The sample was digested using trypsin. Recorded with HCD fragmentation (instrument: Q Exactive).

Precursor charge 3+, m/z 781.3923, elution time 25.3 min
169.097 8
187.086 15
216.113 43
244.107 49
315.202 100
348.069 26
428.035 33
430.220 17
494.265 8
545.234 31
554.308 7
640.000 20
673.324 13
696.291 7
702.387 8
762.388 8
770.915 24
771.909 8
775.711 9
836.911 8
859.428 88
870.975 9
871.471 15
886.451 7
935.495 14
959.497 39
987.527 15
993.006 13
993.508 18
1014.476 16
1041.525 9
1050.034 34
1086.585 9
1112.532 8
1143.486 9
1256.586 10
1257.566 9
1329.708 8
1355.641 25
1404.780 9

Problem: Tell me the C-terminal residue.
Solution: Lysine, K.

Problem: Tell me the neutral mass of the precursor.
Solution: By the relation M = (m/z − 1.00728) × 3, M is 2341.155 Da.

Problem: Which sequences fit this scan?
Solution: {"GWNDETVHGFLVKPANFDPAK": 0.99}

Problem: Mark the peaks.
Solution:
mz,ion
169.097,internal-PA
216.113,a2
244.107,b2
315.202,y3
430.220,y8^2
494.265,y9^2
545.234,internal-PANFD
673.324,y6-18
702.387,y13^2
762.388,y7
770.915,y14^2
775.711,precursor-17^3
859.428,y8
870.975,y16^2
871.471,y16^2+i
935.495,y17^2
987.527,y9
993.006,y18^2
993.508,y18^2+i
1014.476,b18^2
1041.525,y19-17^2
1050.034,y19^2
1086.585,y10
1143.486,b10
1256.586,b11
1329.708,y12-17
1355.641,b12

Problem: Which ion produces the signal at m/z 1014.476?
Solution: The ion at m/z 1014.476 is b18^2, corresponding to the first 18 residues (GWNDETVHGFLVKPANFD), charge 2+.

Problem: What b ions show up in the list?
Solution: b2, b10, b11, b12 and b18.